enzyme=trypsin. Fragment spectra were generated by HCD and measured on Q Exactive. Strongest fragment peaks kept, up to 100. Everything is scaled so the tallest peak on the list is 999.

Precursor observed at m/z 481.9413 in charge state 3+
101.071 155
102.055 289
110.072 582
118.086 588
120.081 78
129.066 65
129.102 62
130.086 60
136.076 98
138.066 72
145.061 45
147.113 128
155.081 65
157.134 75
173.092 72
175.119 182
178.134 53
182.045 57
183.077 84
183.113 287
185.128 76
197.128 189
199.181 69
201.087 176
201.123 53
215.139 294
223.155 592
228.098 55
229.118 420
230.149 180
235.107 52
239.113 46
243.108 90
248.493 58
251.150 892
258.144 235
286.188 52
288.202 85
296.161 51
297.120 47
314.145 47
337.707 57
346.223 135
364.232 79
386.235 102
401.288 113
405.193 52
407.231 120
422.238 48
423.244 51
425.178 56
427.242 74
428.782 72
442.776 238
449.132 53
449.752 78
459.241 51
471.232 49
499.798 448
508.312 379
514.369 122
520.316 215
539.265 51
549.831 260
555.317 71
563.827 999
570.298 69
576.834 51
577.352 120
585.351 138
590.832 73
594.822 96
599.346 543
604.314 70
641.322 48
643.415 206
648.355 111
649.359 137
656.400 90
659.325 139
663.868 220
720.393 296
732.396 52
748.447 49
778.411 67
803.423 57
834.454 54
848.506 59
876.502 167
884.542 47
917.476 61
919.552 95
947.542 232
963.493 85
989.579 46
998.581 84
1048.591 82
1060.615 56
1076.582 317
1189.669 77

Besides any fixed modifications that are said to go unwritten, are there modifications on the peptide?
No modifications to list.

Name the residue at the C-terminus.
V, that is, valine.

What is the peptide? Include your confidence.
HLLGRPPINQAEV
Estimated confidence: secure
Alternatives: -

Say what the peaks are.
m/z 563.83: b10++
m/z 251.15: b2
m/z 223.16: a2
m/z 118.09: y1
m/z 110.07: imm(H)
m/z 599.35: b11++
m/z 499.80: b9++
m/z 229.12: y2-H2O
m/z 102.06: imm(E)
m/z 442.78: b8++
m/z 663.87: b12++
m/z 201.09: int(AE)
m/z 101.07: imm(Q)
m/z 346.22: b3-H2O
m/z 577.35: b5
m/z 386.24: b7++
m/z 656.40: b6-H2O
m/z 243.11: int(NQ)
m/z 998.58: b9
m/z 183.08: int(AE-H2O)
m/z 364.23: b3
m/z 590.83: b11-NH3++
m/z 173.09: int(AE-CO)
m/z 555.32: b10-NH3++
m/z 337.71: b6++
m/z 422.24: int(PPIN)
m/z 314.15: int(NQA)
m/z 884.54: b8

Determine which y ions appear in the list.
y1.

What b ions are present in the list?
b2, b3, b5, b6, b7, b8, b9, b10, b11 and b12.

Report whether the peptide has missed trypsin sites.
No.

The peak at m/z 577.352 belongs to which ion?
The ion b5 gives the peak at m/z 577.352; it corresponds to the first 5 residues (HLLGR), charge 1+.